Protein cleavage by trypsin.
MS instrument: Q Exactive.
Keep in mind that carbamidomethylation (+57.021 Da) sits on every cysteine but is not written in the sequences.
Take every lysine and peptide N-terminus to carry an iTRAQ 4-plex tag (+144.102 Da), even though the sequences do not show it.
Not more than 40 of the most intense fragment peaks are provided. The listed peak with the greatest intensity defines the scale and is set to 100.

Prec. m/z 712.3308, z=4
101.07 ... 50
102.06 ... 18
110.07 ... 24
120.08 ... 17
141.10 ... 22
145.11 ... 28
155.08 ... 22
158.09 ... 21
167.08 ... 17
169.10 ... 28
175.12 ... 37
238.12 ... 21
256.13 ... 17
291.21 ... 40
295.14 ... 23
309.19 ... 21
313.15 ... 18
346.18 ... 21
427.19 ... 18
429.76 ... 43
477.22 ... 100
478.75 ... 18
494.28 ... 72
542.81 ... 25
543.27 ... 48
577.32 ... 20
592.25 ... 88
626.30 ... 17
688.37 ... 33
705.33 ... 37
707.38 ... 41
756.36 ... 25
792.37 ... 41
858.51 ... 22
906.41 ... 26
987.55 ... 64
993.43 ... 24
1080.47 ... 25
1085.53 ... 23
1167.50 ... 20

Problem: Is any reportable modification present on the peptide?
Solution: Yes. To report: phosphorylation on S3.

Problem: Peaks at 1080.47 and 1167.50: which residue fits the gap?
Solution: It works out to 87.03, which fits serine (S) (residue mass 87.03).

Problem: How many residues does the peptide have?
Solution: Peptide length = 24 residues.

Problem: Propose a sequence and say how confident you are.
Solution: KMS(ph)LQEPSQGGPASSSNSLDMNGR
Probability correct: 0.99

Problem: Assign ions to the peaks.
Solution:
mz,ion
101.07,Q immonium
102.06,E immonium
141.10,internal PA-28
145.11,tag ion
155.08,internal GP
158.09,y1-17
169.10,internal PA
175.12,y1
238.12,internal PAS-18
256.13,internal PAS
295.14,internal PSQ-18
309.19,b3-98^2+
313.15,internal PSQ
346.18,y3
427.19,internal PSQGG
429.76,b5-98^2+
477.22,y4
478.75,b5^2+
494.28,b6-98^2+
542.81,b7-98^2+
543.27,b6^2+
592.25,y5
626.30,b8-18^2+
705.33,y6
707.38,b11-98^2+
756.36,b11^2+
792.37,y7
858.51,b5-98
906.41,y8
987.55,b6-98
993.43,y9
1080.47,y10
1085.53,b6
1167.50,y11

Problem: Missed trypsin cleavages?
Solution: Cleavage did not occur after K1; the total is 1.

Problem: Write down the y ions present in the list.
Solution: y1, y3, y4, y5, y6, y7, y8, y9, y10 and y11.